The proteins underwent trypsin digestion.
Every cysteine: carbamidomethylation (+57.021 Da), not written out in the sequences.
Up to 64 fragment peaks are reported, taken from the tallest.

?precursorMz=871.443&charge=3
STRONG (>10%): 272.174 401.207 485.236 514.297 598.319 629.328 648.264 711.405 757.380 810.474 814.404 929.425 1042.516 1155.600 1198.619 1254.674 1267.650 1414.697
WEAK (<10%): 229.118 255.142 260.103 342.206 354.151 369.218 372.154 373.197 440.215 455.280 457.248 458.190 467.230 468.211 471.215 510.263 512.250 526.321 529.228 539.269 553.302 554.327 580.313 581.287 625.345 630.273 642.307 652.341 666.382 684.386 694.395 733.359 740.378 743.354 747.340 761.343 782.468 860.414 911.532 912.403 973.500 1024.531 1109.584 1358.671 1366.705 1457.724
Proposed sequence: AGQDLLLVTSEACVLLDGQDLEPR (99%)
Elemental formula: C111H186N30O40S
Matched intensity: 73%
Bonds covered: 17 of 23
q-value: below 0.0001
Measured neutral mass: 2611.307 Da
Order taken from the database: A1-D4, S10-A12, P23-R24
Ions assigned:
* 229.118 = int(DL)
* 255.142 = y2-NH3
* 272.174 = y2
* 372.154 = b4
* 401.207 = y3
* 467.230 = b5-H2O
* 468.211 = b5-NH3
* 485.236 = b5
* 514.297 = y4
* 580.313 = b6-H2O
* 581.287 = b6-NH3
* 598.319 = b6
* 629.328 = y5
* 711.405 = b7
* 757.380 = y6
* 810.474 = b8
* 814.404 = y7
* 911.532 = b9
* 912.403 = y8-NH3
* 929.425 = y8
* 1042.516 = y9
* 1109.584 = b11-H2O
* 1155.600 = y10
* 1198.619 = b12
* 1254.674 = y11
* 1358.671 = b13
* 1414.697 = y12
* 1457.724 = b14